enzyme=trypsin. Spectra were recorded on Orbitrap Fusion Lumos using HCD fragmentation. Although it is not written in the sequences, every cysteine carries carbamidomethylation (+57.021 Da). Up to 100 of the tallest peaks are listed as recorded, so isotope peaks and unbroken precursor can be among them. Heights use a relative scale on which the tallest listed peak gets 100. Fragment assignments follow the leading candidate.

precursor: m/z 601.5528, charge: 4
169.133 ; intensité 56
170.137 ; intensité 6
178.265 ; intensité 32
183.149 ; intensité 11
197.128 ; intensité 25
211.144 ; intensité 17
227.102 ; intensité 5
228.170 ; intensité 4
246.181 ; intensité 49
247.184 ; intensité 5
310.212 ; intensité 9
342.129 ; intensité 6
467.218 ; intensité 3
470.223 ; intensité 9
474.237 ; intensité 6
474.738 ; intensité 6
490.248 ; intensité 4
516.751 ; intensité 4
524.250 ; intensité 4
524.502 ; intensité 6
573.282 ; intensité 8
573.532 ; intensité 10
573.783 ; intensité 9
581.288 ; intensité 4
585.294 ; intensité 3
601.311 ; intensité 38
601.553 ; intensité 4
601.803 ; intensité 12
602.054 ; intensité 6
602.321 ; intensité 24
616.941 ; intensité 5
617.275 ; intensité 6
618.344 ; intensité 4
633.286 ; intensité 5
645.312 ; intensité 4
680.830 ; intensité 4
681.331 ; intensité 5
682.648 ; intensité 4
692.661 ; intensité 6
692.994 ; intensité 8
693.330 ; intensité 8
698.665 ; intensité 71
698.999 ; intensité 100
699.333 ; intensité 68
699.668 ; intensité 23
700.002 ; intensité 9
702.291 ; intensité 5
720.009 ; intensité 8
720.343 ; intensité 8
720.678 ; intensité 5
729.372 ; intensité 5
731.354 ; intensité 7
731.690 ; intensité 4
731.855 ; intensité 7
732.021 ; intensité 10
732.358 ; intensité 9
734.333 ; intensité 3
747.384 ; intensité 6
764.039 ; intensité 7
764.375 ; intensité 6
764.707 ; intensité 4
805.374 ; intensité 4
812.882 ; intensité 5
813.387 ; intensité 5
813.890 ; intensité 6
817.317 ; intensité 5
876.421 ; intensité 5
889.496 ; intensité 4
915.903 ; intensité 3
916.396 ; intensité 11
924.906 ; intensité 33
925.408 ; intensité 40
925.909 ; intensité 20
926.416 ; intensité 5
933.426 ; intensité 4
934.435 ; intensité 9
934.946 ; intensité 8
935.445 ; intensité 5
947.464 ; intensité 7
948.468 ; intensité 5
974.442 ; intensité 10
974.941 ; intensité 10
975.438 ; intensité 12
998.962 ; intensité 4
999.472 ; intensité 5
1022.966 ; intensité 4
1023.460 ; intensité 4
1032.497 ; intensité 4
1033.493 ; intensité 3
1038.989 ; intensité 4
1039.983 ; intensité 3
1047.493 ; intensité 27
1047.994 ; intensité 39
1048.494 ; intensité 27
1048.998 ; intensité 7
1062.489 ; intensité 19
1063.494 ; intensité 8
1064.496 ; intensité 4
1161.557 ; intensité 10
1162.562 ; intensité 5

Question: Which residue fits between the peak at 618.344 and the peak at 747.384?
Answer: With a residue mass of 129.043, glutamate (E) matches the gap of 129.040.

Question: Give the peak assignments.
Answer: 246.181: y2; 490.248: y4; 618.344: y5; 747.384: y6; 876.421: y7; 947.464: y8; 474.237: y8^2+; 1062.489: y9; 1161.557: y10; 581.288: y10^2+; 645.312: y11^2+; 680.830: y12^2+; 731.354: y13^2+; 812.882: y14^2+; 998.962: y17^2+; 1047.493: y18^2+; 698.665: y18^3+; 524.250: y18^4+; 764.039: y20^3+; 573.282: y20^4+; 211.144: b2; 310.212: b3; 720.009: b19^3+; 228.170: y2-H2O; 729.372: y6-H2O; 1038.989: y18-NH3^2+; 183.149: a2; 601.553: p^4+; 342.129: internal PED; 470.223: internal PEDK; 633.286: internal PEDKY; 734.333: internal PEDKYT; 247.184: y2 isotope; 474.738: y8^2+ isotope; 524.502: y18^4+ isotope; 573.532: y20^4+ isotope; 573.783: y20^4+ 2nd isotope; 681.331: y12^2+ isotope; 698.999: y18^3+ isotope; 699.333: y18^3+ 2nd isotope; 699.668: y18^3+ 3rd isotope; 720.343: b19^3+ isotope; 720.678: b19^3+ 2nd isotope; 731.855: y13^2+ isotope; 732.358: y13^2+ 2nd isotope; 764.375: y20^3+ isotope; 764.707: y20^3+ 2nd isotope; 813.387: y14^2+ isotope; 813.890: y14^2+ 2nd isotope; 948.468: y8 isotope; 999.472: y17^2+ isotope; 1047.994: y18^2+ isotope; 1048.494: y18^2+ 2nd isotope; 1048.998: y18^2+ 3rd isotope; 1063.494: y9 isotope; 1064.496: y9 2nd isotope; 1162.562: y10 isotope

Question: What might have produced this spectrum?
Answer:
- IPVPEDKYTAQVDAEEKEDVK - 99%